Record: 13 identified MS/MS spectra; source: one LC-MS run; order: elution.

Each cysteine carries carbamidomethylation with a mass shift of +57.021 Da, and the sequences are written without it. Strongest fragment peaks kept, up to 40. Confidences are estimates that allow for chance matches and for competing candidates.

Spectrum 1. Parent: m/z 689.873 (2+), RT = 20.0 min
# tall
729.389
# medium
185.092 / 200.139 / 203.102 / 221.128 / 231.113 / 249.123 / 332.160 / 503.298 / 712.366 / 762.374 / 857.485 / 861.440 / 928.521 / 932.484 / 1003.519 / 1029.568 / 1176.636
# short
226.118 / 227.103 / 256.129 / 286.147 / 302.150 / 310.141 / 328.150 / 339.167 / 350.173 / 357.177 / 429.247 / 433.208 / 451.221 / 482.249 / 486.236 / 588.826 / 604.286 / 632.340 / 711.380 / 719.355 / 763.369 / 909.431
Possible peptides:
1. TTFTAKPETVQR [0.99]
Intensity explained: 82%; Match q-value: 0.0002; Precursor neutral mass: 1377.731 Da; Residues whose order the peaks leave open: T9-R12
Fragment annotation: 729.389 -> y6 | 928.521 -> y8 | 857.485 -> y7 | 1029.568 -> y9 | 185.092 -> b2-H2O | 332.160 -> b3-H2O | 203.102 -> b2 | 1176.636 -> y10 | 503.298 -> y4 | 221.128 -> int TF-CO | 231.113 -> int TF-H2O | 200.139 -> int AK | 249.123 -> int TF | 712.366 -> y6-NH3 | 433.208 -> b4-H2O | 328.150 -> int PET | 451.221 -> b4 | 429.247 -> y7(2+) | 588.826 -> y10(2+) | 632.340 -> y5 | 286.147 -> y2-NH3 | 227.103 -> int PE | 350.173 -> b3 | 711.380 -> y6-H2O | 310.141 -> int PET-H2O

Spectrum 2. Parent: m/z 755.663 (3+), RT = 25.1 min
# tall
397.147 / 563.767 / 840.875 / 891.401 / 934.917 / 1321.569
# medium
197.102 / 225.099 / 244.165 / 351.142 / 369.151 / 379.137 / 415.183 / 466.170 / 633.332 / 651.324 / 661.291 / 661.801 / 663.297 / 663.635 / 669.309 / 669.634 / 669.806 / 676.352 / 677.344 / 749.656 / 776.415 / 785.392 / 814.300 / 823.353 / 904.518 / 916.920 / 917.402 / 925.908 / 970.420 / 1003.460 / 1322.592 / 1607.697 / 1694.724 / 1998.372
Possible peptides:
1. DGSHSTGDGIPDRFSGSSSGADR [0.90]
Intensity explained: 63%; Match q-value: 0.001; Precursor neutral mass: 2263.967 Da; Residues whose order the peaks leave open: D1-S3, G7-D8, P11-D12, S15-R23
Fragment annotation: 934.917 -> y19(2+) | 891.401 -> y18(2+) | 563.767 -> y11(2+) | 840.875 -> y17(2+) | 1321.569 -> y13-NH3 | 397.147 -> b4 | 669.806 -> y13(2+) | 369.151 -> a4 | 225.099 -> int SH | 661.291 -> y7-H2O | 749.656 -> parent-H2O(3+) | 970.420 -> y10 | 925.908 -> y19-H2O(2+) | 379.137 -> b8(2+) | 197.102 -> int SH-CO | 823.353 -> y9 | 1003.460 -> y20(2+) | 466.170 -> b5-H2O | 814.300 -> b9

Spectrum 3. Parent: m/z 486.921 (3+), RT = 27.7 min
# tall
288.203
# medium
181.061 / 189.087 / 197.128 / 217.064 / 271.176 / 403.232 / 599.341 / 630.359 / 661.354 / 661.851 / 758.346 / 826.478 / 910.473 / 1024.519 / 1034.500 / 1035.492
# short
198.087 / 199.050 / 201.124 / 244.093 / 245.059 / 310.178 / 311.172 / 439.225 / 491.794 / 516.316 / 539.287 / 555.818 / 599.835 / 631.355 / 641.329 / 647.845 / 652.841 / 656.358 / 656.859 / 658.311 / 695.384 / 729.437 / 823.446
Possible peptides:
1. M[Oxidation]NSQRPVNLDLR [0.99]
Intensity explained: 62%; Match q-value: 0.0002; Precursor neutral mass: 1457.741 Da; Residues whose order the peaks leave open: L11-R12
Fragment annotation: 288.203 -> y2 | 826.478 -> y7 | 630.359 -> y5 | 599.341 -> y10(2+) | 197.128 -> int PV | 403.232 -> y3 | 271.176 -> y2-NH3 | 311.172 -> int PVN | 656.859 -> y11(2+) M+1 | 656.358 -> y11(2+) | 516.316 -> y4 | 198.087 -> b2-CH4SO | 647.845 -> y11-NH3(2+) | 729.437 -> y6 | 555.818 -> y9(2+) | 539.287 -> int PVNLD | 245.059 -> b2-NH3 | 491.794 -> y8(2+)

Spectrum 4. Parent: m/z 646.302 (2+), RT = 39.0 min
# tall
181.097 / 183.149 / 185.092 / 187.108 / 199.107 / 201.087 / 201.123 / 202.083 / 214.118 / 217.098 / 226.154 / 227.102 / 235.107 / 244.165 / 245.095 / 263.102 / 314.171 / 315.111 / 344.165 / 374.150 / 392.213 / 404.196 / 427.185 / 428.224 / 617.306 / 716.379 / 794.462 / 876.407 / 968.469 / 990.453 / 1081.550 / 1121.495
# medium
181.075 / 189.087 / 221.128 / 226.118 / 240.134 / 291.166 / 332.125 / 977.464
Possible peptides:
1. GIMNCVNVCPK [0.99]
Intensity explained: 29%; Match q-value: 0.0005; Precursor neutral mass: 1290.589 Da; Residues whose order the peaks leave open: G1-I2, N7-V8, P10-K11
Fragment annotation: 404.196 -> y3 | 244.165 -> y2 | 617.306 -> y5 | 876.407 -> y7 | 716.379 -> y6 | 990.453 -> y8 | 374.150 -> int NCV | 226.154 -> y2-H2O | 1121.495 -> y9

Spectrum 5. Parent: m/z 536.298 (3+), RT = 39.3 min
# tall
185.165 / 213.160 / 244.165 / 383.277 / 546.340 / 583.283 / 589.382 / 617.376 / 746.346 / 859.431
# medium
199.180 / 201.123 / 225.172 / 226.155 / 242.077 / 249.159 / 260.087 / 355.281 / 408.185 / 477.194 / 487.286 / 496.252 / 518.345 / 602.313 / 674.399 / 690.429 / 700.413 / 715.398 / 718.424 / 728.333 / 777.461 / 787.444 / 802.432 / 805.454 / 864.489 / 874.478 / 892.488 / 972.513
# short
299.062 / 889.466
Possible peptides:
1. RLIYATSSLDSGVPK [0.99]
Intensity explained: 55%; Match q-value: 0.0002; Precursor neutral mass: 1605.872 Da; Residues whose order the peaks leave open: R1-I3, S11-V13, P14-K15
Fragment annotation: 244.165 -> y2 | 546.340 -> b4 | 617.376 -> b5 | 383.277 -> b3 | 589.382 -> a5 | 700.413 -> b6-H2O | 602.313 -> y6 | 518.345 -> a4 | 874.478 -> b8-H2O | 226.155 -> y2-H2O | 487.286 -> y5 | 718.424 -> b6 | 715.398 -> y7 | 355.281 -> a3 | 690.429 -> a6 | 864.489 -> a8 | 787.444 -> b7-H2O | 892.488 -> b8 | 802.432 -> y8 | 201.123 -> int SL | 242.077 -> int DSG-H2O | 260.087 -> int DSG | 805.454 -> b7 | 777.461 -> a7 | 889.466 -> y9

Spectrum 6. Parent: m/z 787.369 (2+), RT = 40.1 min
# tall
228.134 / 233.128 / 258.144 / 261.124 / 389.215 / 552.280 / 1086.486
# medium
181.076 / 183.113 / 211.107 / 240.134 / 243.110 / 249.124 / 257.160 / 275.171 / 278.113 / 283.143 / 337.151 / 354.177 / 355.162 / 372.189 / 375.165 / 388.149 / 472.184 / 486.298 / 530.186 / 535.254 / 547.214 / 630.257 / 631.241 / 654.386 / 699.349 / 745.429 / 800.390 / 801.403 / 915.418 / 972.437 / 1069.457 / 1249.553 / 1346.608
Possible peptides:
1. INPYNGDTFYNQK [0.99]
Intensity explained: 78%; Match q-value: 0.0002; Precursor neutral mass: 1572.723 Da; Residues whose order the peaks leave open: I1-N2, Q12-K13
Fragment annotation: 233.128 -> int PY-CO | 1086.486 -> y9 | 552.280 -> y4 | 389.215 -> y3 | 228.134 -> b2 | 261.124 -> int PY | 258.144 -> y2-NH3 | 972.437 -> y8 | 375.165 -> int NPY | 800.390 -> y6 | 699.349 -> y5 | 278.113 -> int YN | 372.189 -> y3-NH3 | 1249.553 -> y10 | 547.214 -> int PYNGD | 1346.608 -> y11 | 1069.457 -> y9-NH3 | 211.107 -> b2-NH3 | 275.171 -> y2 | 915.418 -> y7 | 257.160 -> y2-H2O | 243.110 -> int NQ | 249.124 -> int TF | 388.149 -> int NGDT | 535.254 -> y4-NH3

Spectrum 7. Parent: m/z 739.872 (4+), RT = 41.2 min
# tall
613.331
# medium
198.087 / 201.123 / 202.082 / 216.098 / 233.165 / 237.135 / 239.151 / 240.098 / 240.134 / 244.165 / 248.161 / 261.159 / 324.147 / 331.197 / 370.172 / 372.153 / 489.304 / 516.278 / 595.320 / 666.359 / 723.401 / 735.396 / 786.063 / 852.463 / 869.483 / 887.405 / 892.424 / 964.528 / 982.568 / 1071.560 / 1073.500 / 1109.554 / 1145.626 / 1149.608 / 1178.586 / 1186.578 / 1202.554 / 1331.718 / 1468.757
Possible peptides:
1. SSQSLVHSNGNTYLHWYLQKPGQSPK [0.85]
Intensity explained: 67%; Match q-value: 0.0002; Precursor neutral mass: 2955.459 Da; Residues whose order the peaks leave open: S1-H7, S8-L14, Q19-K20, G22-Q23, P25-K26
Fragment annotation: 613.331 -> y6 | 1145.626 -> y10 | 1331.718 -> y11 | 244.165 -> y2 | 216.098 -> int SQ | 370.172 -> int PGQS | 331.197 -> y3 | 324.147 -> int HW | 982.568 -> y9 | 516.278 -> y5 | 869.483 -> y8 | 1109.554 -> y19(2+) | 201.123 -> int SL | 372.153 -> b4-H2O | 666.359 -> y11(2+) | 852.463 -> y8-NH3 | 202.082 -> int SN | 1468.757 -> y12 | 595.320 -> y6-H2O | 198.087 -> int SQ-H2O | 237.135 -> int VH

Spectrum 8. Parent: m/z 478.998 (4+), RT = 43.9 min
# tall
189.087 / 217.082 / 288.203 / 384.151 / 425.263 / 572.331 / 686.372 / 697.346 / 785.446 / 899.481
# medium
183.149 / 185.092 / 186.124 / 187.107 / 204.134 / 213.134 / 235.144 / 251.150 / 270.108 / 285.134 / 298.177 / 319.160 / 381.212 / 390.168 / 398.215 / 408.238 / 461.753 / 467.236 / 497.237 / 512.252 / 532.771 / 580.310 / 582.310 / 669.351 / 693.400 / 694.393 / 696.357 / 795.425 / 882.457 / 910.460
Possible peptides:
1. M[Oxidation]ELKPGDNLNVNFHLR [0.90]
Intensity explained: 58%; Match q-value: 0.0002; Precursor neutral mass: 1911.963 Da; Residues whose order the peaks leave open: M1-L3, K4-L9, L15-R16
Fragment annotation: 686.372 -> y5 | 572.331 -> y4 | 425.263 -> y3 | 288.203 -> y2 | 785.446 -> y6 | 899.481 -> y7 | 384.151 -> int PGDN | 270.108 -> int PGD | 669.351 -> y5-NH3 | 213.134 -> y3(2+) | 408.238 -> y3-NH3 | 285.134 -> int FH | 390.168 -> b3 | 882.457 -> y7-NH3 | 398.215 -> int FHL | 497.237 -> int PGDNL | 251.150 -> int HL

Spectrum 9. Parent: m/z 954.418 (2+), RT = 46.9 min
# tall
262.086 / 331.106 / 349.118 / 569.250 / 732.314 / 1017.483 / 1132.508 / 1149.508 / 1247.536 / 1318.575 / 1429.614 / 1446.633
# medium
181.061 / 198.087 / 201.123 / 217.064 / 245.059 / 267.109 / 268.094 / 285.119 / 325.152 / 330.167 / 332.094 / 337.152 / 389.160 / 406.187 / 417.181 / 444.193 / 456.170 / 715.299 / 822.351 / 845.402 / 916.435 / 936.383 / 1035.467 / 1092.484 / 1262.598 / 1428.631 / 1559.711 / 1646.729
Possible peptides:
1. M[Oxidation]NSLQADDTAIYYCAR [0.99]
Intensity explained: 77%; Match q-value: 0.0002; Precursor neutral mass: 1906.821 Da; Residues whose order the peaks leave open: M1-N2, C14-R16
Fragment annotation: 1318.575 -> y11 | 262.086 -> b2 | 732.314 -> y5 | 1017.483 -> y8 | 1132.508 -> y9 | 1247.536 -> y10 | 1446.633 -> y12 | 349.118 -> b3 | 1429.614 -> y12-NH3 | 331.106 -> b3-H2O | 569.250 -> y4 | 845.402 -> y6 | 916.435 -> y7 | 1559.711 -> y13 | 1428.631 -> y12-H2O | 406.187 -> y3 | 198.087 -> b2-CH4SO | 245.059 -> b2-NH3 | 201.123 -> int SL | 444.193 -> b4-H2O | 285.119 -> b3-CH4SO | 332.094 -> b3-NH3 | 389.160 -> y3-NH3

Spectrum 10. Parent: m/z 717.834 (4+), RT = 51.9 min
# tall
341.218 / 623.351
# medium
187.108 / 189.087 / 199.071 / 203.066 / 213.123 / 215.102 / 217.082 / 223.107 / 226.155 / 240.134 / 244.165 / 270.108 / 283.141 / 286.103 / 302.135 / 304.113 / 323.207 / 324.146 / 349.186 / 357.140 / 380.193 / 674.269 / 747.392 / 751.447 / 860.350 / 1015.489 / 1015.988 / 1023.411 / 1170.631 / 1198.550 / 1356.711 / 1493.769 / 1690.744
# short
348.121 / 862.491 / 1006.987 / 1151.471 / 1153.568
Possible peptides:
1. ASESVDSYGNSFMHWYQQKPGQPPK [0.90]
Intensity explained: 83%; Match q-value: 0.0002; Precursor neutral mass: 2867.307 Da; Residues whose order the peaks leave open: A1-Y8, G9-M13, Y16-Q18, P20-Q22, P24-K25
Fragment annotation: 341.218 -> y3 | 623.351 -> y6 | 244.165 -> y2 | 199.071 -> int SE-H2O | 217.082 -> int SE | 270.108 -> b3-H2O | 1015.988 -> y17(2+) M+1 | 187.108 -> int SV | 286.103 -> int SES-H2O | 1170.631 -> y10 | 357.140 -> b4-H2O | 283.141 -> int PGQ | 1015.489 -> y17(2+) | 189.087 -> int SE-CO | 323.207 -> y3-H2O | 1356.711 -> y11 | 751.447 -> y7 | 302.135 -> int SVD | 747.392 -> y12(2+) | 226.155 -> y2-H2O | 304.113 -> int SES | 203.066 -> int DS | 215.102 -> int VD | 324.146 -> int HW | 1493.769 -> y12 | 380.193 -> int PGQP | 1006.987 -> y17-NH3(2+)

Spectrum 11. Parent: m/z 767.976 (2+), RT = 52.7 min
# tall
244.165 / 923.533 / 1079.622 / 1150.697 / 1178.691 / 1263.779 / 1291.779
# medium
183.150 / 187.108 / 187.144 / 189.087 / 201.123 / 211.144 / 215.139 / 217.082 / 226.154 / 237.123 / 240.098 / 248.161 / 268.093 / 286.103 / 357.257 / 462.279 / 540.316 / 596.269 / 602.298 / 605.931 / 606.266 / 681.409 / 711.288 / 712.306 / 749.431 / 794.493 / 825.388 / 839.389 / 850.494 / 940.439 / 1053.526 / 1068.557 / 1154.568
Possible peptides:
1. TVRPLNIEVGVLPK [0.90]
Intensity explained: 64%; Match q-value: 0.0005; Precursor neutral mass: 1533.937 Da; Residues whose order the peaks leave open: T1-V2, R3-N6, V9-G10, P13-K14
Fragment annotation: 244.165 -> y2 | 1263.779 -> a12 | 1150.697 -> a11 | 1178.691 -> b11 | 1079.622 -> b10 | 1291.779 -> b12 | 923.533 -> b8 | 226.154 -> y2-H2O | 183.150 -> int PL-CO | 794.493 -> b7 | 681.409 -> b6 | 201.123 -> b2 | 211.144 -> int PL | 540.316 -> b10(2+)

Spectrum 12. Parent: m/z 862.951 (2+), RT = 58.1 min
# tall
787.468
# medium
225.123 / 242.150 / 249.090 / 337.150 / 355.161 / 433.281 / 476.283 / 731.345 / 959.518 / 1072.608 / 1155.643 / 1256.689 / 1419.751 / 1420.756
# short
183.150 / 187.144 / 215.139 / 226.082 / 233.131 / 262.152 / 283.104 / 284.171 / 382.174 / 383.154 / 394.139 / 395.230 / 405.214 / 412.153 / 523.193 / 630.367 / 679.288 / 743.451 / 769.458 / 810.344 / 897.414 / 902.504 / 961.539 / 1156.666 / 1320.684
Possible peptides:
1. IQYTM[Oxidation]IGDPTLTISR [0.99]
Intensity explained: 73%; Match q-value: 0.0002; Precursor neutral mass: 1723.887 Da; Residues whose order the peaks leave open: I1-Q2, T4-M5, P9-L11, T12-I13, S14-R15
Fragment annotation: 787.468 -> y7 | 959.518 -> y9 | 242.150 -> b2 | 1072.608 -> y10 | 1256.689 -> y12-CH4SO | 1420.756 -> y13-CH4SO M+1 | 1419.751 -> y13-CH4SO | 1155.643 -> y11-CH4SO | 225.123 -> b2-NH3 | 476.283 -> y4 | 249.090 -> int TM[Oxidation] | 769.458 -> y7-H2O | 902.504 -> y8 | 187.144 -> int TL-CO | 412.153 -> int YTM[Oxidation] | 405.214 -> b3 | 215.139 -> int TL | 262.152 -> y2 | 1320.684 -> y12

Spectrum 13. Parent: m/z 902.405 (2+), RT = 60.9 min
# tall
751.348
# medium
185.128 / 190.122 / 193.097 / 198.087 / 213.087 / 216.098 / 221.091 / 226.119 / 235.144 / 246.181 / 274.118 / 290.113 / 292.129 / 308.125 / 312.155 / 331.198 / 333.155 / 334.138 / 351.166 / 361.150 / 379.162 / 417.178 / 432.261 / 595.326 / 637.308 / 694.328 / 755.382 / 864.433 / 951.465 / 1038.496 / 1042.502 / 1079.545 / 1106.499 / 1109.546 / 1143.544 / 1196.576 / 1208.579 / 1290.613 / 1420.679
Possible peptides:
1. ASGYAFTSYNM[Oxidation]YWVK [0.90]
Intensity explained: 29%; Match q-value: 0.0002; Precursor neutral mass: 1802.795 Da; Residues whose order the peaks leave open: A1-G3, A5-T7, S8-M11, V14-K15
Fragment annotation: 198.087 -> b3-H2O | 351.166 -> a4 | 379.162 -> b4 | 432.261 -> y3 | 1143.544 -> y9-CH4SO | 361.150 -> b4-H2O | 1042.502 -> y8-CH4SO | 595.326 -> y4 | 1290.613 -> y10-CH4SO | 246.181 -> y2 | 216.098 -> b3 | 1106.499 -> y8
Likely also present: GGGGSFGYSYGGGSGGGFSASSLGGGFGGGSR/3 at m/z 902.40, with 637.308 -> y7 | 694.328 -> y8 | 751.348 -> y9 | 864.433 -> y10 | 951.465 -> y11 | 1038.496 -> y12

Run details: Proteins were subjected to digestion with trypsin. Precursors were fragmented using HCD; instrument: Q Exactive.